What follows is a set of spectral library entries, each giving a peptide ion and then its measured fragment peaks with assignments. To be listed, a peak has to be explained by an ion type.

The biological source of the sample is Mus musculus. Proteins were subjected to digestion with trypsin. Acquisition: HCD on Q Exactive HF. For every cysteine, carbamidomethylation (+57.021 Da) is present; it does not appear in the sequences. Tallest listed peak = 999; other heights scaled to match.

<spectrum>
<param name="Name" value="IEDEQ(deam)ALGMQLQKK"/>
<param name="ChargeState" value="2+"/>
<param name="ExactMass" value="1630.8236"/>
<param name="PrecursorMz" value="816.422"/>
<mass_to_charge>129.102 147.113 215.139 242.150 243.133 245.076 275.208 358.161 374.120 644.412 695.356 759.881 807.416 832.472 945.556 1016.591 1128.610 1145.632 1389.701</mass_to_charge>
<height>931 212 330 150 329 233 218 245 152 153 364 150 903 999 597 591 145 222 611</height>
<ion>"y1-H2O" "y1" "a2" "int. QL" "b2" "int. ED" "y2" "b3" "int. EDE" "y5" "y12²⁺" "y13²⁺" "parent-H2O²⁺" "y7" "y8" "y9" "y10-NH3" "y10" "y12"</ion>
</spectrum>
ID confidence: 0.99